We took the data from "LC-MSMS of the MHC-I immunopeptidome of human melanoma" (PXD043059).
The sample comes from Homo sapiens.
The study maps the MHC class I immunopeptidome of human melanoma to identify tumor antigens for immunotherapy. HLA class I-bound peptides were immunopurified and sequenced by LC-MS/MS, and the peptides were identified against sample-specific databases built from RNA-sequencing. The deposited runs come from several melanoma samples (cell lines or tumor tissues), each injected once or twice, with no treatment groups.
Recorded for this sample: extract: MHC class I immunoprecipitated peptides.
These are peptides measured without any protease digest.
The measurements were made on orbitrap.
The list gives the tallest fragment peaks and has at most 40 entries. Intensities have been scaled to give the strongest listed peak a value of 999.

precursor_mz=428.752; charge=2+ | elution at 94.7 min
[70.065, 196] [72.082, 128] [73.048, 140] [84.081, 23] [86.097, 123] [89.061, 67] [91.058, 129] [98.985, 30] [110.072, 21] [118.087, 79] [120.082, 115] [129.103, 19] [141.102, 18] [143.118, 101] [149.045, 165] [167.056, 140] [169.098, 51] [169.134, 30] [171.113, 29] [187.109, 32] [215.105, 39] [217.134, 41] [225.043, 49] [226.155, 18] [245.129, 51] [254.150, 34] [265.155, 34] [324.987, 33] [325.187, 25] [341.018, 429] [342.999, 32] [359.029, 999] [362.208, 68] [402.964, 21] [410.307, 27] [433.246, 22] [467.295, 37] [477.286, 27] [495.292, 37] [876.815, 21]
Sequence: GLGPVAPFV
Posterior probability: 0.98
Mods: none
Matched intensity: 29%
Cleavages seen: 6 of 8
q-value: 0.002
Protein: Molybdate-anion transporter (MFSD5, Q6N075)
Position in protein: 197-205
Measured neutral mass: 855.489 Da
Stretches of unproven order: G1-L2, G3-P4
Fragment matches:
70.065: immonium P
72.082: immonium V
86.097: immonium L/I
118.087: y1
120.082: immonium F
143.118: a2
171.113: b2
254.150: internal GPV
265.155: y2
325.187: b4
362.208: y3
433.246: y4
467.295: a6
477.286: b6-H2O
495.292: b6